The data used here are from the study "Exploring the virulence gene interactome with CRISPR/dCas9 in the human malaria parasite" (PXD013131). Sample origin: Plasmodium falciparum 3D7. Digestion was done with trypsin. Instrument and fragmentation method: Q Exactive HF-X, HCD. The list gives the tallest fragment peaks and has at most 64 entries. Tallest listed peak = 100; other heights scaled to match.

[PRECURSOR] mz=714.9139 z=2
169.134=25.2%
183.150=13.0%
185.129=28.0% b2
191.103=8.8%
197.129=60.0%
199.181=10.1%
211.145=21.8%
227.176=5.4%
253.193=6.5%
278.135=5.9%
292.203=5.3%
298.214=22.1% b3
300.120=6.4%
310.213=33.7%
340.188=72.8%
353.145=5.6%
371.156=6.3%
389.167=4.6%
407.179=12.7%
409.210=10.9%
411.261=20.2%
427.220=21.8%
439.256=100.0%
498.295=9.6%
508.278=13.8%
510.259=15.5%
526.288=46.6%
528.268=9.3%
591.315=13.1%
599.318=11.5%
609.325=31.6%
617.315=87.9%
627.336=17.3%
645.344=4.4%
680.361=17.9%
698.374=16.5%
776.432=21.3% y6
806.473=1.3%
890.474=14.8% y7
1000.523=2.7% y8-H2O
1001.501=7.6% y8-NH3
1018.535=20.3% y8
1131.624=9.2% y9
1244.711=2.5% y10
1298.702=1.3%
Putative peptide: IALIQNPLDYIR
Probability: 0.90
Elemental formula: C66H109N17O18; Theoretical neutral mass: 1427.8136 Da; Precursor mass error: -0.3 ppm; Share of listed intensity explained: 15%; Bond coverage: 5 of 11; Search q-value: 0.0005